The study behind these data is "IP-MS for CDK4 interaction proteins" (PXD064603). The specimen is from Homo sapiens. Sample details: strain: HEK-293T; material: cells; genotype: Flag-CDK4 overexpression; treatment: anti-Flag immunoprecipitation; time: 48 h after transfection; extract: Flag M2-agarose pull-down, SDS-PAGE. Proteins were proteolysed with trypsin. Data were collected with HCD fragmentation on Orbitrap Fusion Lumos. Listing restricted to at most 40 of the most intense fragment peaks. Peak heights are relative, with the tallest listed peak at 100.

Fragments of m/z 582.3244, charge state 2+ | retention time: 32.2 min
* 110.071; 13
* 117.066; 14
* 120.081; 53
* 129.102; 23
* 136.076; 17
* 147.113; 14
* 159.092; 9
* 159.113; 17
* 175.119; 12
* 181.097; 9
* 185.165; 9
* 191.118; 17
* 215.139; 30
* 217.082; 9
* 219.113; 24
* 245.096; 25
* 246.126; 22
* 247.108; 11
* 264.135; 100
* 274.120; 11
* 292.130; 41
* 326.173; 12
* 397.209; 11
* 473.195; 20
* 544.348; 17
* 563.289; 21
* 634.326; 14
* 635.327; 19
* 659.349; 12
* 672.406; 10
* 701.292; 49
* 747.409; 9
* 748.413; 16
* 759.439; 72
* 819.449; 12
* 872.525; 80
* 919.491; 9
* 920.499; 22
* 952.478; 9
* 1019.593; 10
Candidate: [+57.0215]-SFLSQGQVLK
Confidence: 70%
Neutral mass: 1162.634 Da
Ion assignments: 147.113 = y1 | 544.348 = y5 | 672.406 = y6 | 759.439 = y7 | 872.525 = y8 | 1019.593 = y9 | 292.130 = b2 | 129.102 = y1-H2O | 274.120 = b2-H2O | 117.066 = a1 | 264.135 = a2 | 120.081 = imm. F